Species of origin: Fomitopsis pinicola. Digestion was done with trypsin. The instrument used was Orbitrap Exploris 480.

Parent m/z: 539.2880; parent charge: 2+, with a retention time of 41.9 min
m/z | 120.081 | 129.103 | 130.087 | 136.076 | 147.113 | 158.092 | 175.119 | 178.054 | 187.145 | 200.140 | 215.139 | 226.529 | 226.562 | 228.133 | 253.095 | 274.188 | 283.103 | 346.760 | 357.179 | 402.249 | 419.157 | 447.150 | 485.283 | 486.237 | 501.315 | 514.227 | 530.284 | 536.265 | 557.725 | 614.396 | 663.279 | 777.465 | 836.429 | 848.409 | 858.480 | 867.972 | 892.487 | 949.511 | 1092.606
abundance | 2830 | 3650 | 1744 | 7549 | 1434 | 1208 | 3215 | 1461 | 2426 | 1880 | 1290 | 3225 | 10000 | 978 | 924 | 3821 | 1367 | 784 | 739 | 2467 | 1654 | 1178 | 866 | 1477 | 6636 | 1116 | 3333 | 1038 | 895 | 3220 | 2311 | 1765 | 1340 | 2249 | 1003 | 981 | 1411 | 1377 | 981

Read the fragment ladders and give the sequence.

A neutral mass of 1076.561 Da follows from the precursor at m/z 539.2880 with charge 2+.

Series: y; read from: C-terminus; start: water plus a proton (19.018):
y1 175.119: +156.101 = R
y3 402.249: +227.130 = tentatively A + R, or L/I + N, or Q + V, order unknown
y4 501.315: +99.066 = V
y5 614.396: +113.081 = L/I
y6 777.465: +163.069 = Y
y7 892.487: +115.022 = D
y8 949.511: +57.024 = G
Subtracting the last y ion from MH+: 128.06 = Q

That gives QGDYLV{227.130}R; these steps do not settle the rest. L = Leu or Ile.

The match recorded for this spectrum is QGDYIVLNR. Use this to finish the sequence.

LN weighs 227.127, for the gap of 227.130.
Calculated mass 1076.561 Da; observed 1076.561 Da.

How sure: almost certain, 99%
Annotated peaks: 136.076 [imm(Y)], 158.092 [a2], 175.119 [y1], 283.103 [b3-H2O], 402.249 [y3], 447.150 [b4-NH3], 501.315 [y4], 530.284 [precursor-H2O²⁺], 614.396 [y5], 777.465 [y6], 892.487 [y7], 949.511 [y8]